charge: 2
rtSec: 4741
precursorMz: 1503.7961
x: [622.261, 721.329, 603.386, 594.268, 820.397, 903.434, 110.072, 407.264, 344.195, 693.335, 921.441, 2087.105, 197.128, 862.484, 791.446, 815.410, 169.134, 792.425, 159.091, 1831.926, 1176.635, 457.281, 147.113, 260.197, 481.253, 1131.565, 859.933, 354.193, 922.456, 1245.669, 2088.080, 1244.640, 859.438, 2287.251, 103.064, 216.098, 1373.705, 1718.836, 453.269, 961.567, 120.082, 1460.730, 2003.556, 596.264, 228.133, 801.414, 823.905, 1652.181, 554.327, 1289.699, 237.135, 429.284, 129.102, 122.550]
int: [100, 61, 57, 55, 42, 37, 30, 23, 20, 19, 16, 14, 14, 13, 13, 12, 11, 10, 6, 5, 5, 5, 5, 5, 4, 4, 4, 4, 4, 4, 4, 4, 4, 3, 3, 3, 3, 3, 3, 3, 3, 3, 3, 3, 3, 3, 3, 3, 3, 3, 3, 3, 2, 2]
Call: [Gln->pyro-Glu]-QEPFHVVTPLLESWALSQVAGMPVFLK (almost certain)
Modified residues: cyclisation to pyroglutamate on the N-terminus
Chemical formula: C143H216N32O37S
Precursor mass error: +1.7 ppm
Bonds covered: 15 of 26
Residues the ladder does not order: Q1-H5, P9-E12, S17-V19, G21-M22, P23-V24
Annotation:
622.261  b(5)
721.329  b(6)
603.386  y(5)
594.268  a(5)
820.397  b(7)
903.434  b(8)-H2O
110.072  Imm-H
407.264  y(3)
344.195  PVF internal
693.335  a(6)
921.441  b(8)
197.128  PV internal
862.484  y(8)
791.446  y(7)
815.410  b(14)-NH3^2+
169.134  PV-CO internal
159.091  Imm-W
1176.635  y(11)
457.281  PVFL internal
147.113  y(1)
260.197  y(2)
481.253  PFHV internal
859.933  b(15)^2+ M+1
859.438  b(15)^2+
216.098  SQ internal
1373.705  b(12)
453.269  PLLE internal
120.082  Imm-F
1460.730  b(13)
228.133  QV internal
823.905  b(14)^2+
237.135  HV internal
129.102  y(1)-H2O

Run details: The biological source of the sample is Homo sapiens. Recorded for this sample: run type: fraction series; material: kidney cortex biopsy, pooled; fraction: gel slice 16. Peptides were produced with trypsin as the protease. The data come from Q Exactive HF.